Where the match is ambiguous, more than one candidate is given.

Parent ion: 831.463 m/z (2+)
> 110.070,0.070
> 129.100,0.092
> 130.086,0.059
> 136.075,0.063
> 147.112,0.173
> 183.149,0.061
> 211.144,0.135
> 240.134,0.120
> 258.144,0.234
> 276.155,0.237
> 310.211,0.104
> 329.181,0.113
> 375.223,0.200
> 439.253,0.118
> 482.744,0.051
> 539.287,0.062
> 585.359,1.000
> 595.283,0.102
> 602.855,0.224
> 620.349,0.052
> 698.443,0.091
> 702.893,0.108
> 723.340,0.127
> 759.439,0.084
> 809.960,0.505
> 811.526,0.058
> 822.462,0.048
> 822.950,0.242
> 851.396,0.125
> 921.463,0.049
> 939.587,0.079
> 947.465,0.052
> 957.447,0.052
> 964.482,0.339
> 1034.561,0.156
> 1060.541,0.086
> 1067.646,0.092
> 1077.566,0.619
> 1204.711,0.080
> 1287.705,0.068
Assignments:
| m/z | ion |
|---|---|
| 585.36 | y5 |
| 1077.57 | b9 |
| 964.48 | b8 |
| 822.95 | parent-NH3²⁺ |
| 276.16 | y2 |
| 258.14 | b2 |
| 602.86 | y10²⁺ |
| 375.22 | y3 |
| 147.11 | y1 |
| 211.14 | int. IP |
| 723.34 | b6 |
| 851.40 | b7 |
| 240.13 | b2-H2O |
| 439.25 | int. PLVE |
| 329.18 | b3 |
| 702.89 | y12²⁺ |
| 310.21 | int. PLV |
| 595.28 | b5 |
| 1067.65 | y9 |
| 129.10 | y1-H2O |
| 698.44 | y6 |
| 1060.54 | b9-NH3 |
| 759.44 | y13²⁺ |
| 1204.71 | y10 |
| 939.59 | y8 |
| 110.07 | immonium H |
| 1287.71 | b11 |
| 539.29 | b9²⁺ |
| 183.15 | int. IP-CO |
| 130.09 | y1-NH3 |
| 811.53 | y7 |
| 482.74 | b8²⁺ |
| 822.46 | parent-H2O²⁺ |
Peptide matches:
1. [Carbamyl]-TLAEHQQLIPLVEK	0.99
Modified residues: carbamylation on the N-terminus | Monoisotopic mass: 1660.9148 Da | Protein's organism: Homo sapiens | Measured neutral mass: 1660.911 Da

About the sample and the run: The material is from Homo sapiens. Conditions of this sample: material: cell line; strain: 59M. Proteolytic enzyme: trypsin. The peptide ions were fragmented by HCD.